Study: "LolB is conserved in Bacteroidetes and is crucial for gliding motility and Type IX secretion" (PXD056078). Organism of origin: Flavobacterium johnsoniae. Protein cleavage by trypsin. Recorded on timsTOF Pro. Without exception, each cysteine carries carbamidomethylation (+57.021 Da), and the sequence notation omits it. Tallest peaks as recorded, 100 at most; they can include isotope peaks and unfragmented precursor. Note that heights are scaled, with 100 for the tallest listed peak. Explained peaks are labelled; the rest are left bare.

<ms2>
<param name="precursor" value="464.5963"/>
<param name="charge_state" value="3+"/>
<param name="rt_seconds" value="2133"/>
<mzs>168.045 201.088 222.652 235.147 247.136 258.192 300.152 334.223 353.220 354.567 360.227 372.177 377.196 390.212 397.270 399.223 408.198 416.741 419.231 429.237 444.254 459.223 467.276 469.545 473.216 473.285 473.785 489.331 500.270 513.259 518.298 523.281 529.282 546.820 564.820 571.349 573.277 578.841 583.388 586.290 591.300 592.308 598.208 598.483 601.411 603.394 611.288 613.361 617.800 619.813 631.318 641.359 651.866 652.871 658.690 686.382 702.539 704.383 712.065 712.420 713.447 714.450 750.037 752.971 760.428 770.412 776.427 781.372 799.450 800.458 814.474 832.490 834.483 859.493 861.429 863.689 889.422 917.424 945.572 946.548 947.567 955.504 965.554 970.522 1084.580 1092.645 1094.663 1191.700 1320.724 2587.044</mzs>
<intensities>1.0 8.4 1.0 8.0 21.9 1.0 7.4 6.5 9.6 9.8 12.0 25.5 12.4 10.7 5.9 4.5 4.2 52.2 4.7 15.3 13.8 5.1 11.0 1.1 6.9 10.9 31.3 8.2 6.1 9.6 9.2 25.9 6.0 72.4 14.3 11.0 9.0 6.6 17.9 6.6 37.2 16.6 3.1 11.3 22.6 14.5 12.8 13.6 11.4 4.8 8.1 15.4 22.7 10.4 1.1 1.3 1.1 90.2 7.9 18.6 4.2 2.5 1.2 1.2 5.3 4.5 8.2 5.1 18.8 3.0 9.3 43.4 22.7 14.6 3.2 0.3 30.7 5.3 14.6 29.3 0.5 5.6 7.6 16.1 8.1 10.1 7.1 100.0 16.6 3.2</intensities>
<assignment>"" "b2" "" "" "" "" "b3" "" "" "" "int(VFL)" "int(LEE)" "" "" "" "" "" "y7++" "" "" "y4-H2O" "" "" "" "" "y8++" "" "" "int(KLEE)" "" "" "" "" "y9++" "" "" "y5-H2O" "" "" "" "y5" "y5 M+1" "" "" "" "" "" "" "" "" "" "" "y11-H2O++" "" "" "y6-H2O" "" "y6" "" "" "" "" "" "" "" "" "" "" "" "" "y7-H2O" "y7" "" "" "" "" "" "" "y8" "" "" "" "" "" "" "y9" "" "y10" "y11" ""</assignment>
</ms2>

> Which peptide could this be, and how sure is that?
AEVFLKLEEVSK - 99%

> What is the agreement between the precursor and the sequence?
Calculated m/z: 464.5975; error: -2.7 ppm.

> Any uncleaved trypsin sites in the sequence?
1, namely after K6.

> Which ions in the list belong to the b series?
b2 and b3.